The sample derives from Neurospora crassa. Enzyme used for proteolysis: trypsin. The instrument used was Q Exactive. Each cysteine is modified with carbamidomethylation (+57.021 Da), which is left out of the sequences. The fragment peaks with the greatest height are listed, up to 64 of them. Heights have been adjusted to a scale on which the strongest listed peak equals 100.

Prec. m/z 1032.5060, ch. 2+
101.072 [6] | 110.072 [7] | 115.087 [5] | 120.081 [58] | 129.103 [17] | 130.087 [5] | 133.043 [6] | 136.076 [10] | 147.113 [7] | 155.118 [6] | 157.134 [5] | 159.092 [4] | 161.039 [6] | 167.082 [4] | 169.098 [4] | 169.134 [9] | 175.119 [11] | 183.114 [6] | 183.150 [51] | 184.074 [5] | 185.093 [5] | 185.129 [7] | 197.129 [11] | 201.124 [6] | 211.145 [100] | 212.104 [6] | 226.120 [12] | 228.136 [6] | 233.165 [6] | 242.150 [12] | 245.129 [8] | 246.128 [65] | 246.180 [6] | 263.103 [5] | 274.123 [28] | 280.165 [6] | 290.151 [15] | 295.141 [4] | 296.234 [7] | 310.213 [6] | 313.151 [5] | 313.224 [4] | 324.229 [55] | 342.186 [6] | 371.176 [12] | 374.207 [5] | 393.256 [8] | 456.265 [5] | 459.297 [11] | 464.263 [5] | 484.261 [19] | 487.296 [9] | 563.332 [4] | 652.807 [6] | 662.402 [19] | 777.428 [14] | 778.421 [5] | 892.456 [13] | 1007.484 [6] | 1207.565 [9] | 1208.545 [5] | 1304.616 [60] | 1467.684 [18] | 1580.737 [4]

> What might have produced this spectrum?
CIPLIYPAEDDDVVAAFR - very high, 99%

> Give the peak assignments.
120.081 (imm. F) | 133.043 (a1) | 136.076 (imm. Y) | 169.098 (int. PA) | 175.119 (y1) | 183.150 (int. IP-28) | 211.145 (int. IP) | 242.150 (int. VAA) | 246.128 (a2) | 274.123 (b2) | 290.151 (int. AAF) | 324.229 (int. IPL) | 371.176 (b3) | 374.207 (int. IYP) | 456.265 (a4) | 464.263 (y4) | 484.261 (b4) | 487.296 (int. PLIY) | 563.332 (y5) | 652.807 (y12^2) | 662.402 (y6) | 777.428 (y7) | 892.456 (y8) | 1007.484 (y9) | 1207.565 (y11) | 1304.616 (y12) | 1467.684 (y13)

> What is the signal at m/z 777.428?
Identity of m/z 777.428: y7 - the last 7 residues (DVVAAFR), charge 1+.

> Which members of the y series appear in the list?
y1, y4, y5, y6, y7, y8, y9, y11, y12 and y13.

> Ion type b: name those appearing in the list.
b2, b3 and b4.

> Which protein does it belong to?
Hercynylcysteine sulfoxide lyase (egt-2, A7UX13), residues 156 to 173.